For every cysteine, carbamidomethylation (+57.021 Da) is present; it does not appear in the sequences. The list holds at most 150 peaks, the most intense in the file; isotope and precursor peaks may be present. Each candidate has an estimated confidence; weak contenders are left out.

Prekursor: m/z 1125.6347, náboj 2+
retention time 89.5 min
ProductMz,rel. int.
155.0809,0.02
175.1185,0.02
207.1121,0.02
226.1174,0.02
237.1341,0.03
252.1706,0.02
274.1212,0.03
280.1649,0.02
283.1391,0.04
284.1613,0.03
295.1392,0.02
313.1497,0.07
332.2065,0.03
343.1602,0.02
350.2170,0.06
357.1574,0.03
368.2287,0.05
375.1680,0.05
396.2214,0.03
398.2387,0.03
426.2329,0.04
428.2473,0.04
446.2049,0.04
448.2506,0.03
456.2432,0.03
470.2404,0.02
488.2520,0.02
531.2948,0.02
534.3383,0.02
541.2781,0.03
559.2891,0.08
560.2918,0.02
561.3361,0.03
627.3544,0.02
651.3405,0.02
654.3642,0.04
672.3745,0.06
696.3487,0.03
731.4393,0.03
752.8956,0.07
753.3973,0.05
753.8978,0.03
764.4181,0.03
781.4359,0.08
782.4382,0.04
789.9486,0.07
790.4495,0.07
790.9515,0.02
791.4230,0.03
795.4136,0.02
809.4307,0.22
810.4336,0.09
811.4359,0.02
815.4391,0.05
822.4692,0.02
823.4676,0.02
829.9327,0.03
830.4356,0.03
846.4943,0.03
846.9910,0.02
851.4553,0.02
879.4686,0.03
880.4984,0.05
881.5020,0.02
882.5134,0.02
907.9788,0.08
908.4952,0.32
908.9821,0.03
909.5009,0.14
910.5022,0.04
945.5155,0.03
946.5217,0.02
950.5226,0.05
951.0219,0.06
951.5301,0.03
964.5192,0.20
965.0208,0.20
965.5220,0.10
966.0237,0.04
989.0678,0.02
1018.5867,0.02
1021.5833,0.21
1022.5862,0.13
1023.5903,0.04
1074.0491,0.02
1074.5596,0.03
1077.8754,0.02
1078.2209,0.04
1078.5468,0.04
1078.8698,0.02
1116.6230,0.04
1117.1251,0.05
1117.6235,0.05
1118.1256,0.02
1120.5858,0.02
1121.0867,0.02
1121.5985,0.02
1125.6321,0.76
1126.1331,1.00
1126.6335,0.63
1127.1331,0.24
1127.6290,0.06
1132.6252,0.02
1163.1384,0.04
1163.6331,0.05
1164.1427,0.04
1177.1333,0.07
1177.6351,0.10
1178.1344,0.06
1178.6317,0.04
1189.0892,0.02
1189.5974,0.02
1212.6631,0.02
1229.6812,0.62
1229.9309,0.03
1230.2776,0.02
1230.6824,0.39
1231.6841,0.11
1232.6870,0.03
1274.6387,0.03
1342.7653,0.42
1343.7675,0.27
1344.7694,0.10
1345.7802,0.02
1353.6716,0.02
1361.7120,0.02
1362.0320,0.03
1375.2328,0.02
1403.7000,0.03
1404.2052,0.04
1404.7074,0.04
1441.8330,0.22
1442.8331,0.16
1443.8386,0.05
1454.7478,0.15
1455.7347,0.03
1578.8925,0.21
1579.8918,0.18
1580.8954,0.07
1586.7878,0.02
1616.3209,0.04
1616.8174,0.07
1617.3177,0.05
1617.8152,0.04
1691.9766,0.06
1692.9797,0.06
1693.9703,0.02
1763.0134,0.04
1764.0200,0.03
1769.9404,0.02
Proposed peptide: LCTLALHVLPNSSIGILATTR
Reliability: 0.99
Runners-up: -
Modified residues: only the fixed ones | Elemental formula: C99H172N28O29S | Monoisotopic mass: 2249.2566 Da | Measured neutral mass: 2249.255 Da
Annotation: y1 at 175.12, int HV at 237.13, b2 at 274.12, int LHV at 350.22, b3-H2O at 357.16, b3 at 375.17, int CTLA at 446.20, y4 at 448.25, b4-H2O at 470.24, b4 at 488.25, a5 at 531.29, b5-H2O at 541.28, b5 at 559.29, b5 isotope at 560.29, y5 at 561.34, b6-H2O at 654.36, b6 at 672.37, y7 at 731.44, y15-NH3^2 at 781.44, y15^2 at 789.95, y15^2 isotope at 790.45, y15^2 2nd isotope at 790.95, b7-H2O at 791.42, b7 at 809.43, b7 isotope at 810.43, b7 2nd isotope at 811.44, y16^2 at 846.49, y16^2 isotope at 846.99, b8 at 908.50, b8 isotope at 909.50, b8 2nd isotope at 910.50, y19^2 at 989.07, y10 at 1018.59, b9 at 1021.58, b9 isotope at 1022.59, b9 2nd isotope at 1023.59, precursor-H2O^2 at 1116.62, precursor-NH3^2 at 1117.13, precursor-NH3^2 isotope at 1117.62, precursor-NH3^2 2nd isotope at 1118.13, precursor^2 at 1125.63, precursor^2 isotope at 1126.13, precursor^2 2nd isotope at 1126.63, precursor^2 3rd isotope at 1127.13, y11 at 1132.63, y12-NH3 at 1212.66, y12 at 1229.68, y12 isotope at 1230.68, y12 2nd isotope at 1231.68, y12 3rd isotope at 1232.69, y13 at 1342.77, y13 isotope at 1343.77, y13 2nd isotope at 1344.77, y13 3rd isotope at 1345.78, y14 at 1441.83, y14 isotope at 1442.83, y14 2nd isotope at 1443.84, y15 at 1578.89, y15 isotope at 1579.89, y15 2nd isotope at 1580.90, y16 at 1691.98, y16 isotope at 1692.98, y16 2nd isotope at 1693.97, y17 at 1763.01, y17 isotope at 1764.02

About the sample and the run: Species: Homo sapiens. The protease used was trypsin. Fragmented using HCD.